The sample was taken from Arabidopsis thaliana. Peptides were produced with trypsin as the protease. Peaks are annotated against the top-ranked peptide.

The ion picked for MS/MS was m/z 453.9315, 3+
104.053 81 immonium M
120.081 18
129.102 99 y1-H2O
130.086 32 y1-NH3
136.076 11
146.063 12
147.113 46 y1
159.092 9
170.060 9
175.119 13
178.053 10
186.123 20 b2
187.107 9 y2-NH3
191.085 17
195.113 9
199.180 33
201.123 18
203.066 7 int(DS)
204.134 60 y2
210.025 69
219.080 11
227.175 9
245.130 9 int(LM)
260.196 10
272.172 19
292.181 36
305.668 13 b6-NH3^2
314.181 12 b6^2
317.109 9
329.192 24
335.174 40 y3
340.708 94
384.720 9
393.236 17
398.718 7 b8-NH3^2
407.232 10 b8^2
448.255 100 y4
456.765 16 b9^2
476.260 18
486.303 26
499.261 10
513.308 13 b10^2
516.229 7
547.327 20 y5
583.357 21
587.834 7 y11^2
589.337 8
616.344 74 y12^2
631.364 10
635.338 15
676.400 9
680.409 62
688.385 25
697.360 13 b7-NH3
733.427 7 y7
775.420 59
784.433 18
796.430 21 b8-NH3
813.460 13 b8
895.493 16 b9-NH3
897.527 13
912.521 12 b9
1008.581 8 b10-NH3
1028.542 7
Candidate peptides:
#1 KGLRGDSVVLMGK (99%)
Theoretical neutral mass: 1358.7704 Da
Intensity explained: 50%
Stretches of unproven order: L3-D6, S7-V8